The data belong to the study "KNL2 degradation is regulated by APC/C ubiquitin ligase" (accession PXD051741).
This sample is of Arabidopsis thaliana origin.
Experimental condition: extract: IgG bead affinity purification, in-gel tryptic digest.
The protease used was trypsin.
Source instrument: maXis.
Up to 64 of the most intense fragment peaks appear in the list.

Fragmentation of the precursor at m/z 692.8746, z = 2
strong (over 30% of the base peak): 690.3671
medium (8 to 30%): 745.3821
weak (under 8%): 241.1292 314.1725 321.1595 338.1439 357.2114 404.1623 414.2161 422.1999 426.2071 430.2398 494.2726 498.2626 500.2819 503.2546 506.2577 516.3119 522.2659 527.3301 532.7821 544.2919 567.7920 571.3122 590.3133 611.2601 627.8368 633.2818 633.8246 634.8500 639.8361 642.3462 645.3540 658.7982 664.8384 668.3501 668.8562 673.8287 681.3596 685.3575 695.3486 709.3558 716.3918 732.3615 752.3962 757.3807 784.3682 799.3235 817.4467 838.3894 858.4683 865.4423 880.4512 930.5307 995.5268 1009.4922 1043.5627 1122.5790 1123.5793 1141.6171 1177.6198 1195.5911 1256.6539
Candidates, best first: {"KDPNLTAEEIVR": "90%"}
Formula: C59H101N17O21
Theoretical neutral mass: 1383.7358 Da
Precursor mass error: -0.8 ppm
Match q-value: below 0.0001
Precursor neutral mass: 1383.735 Da
Order not shown by the fragments: P3-N4, E9-R12
Marked peaks:
516.3119	y4
571.3122	y10^2+
645.3540	y5
716.3918	y6
817.4467	y7
930.5307	y8
1141.6171	y10
1256.6539	y11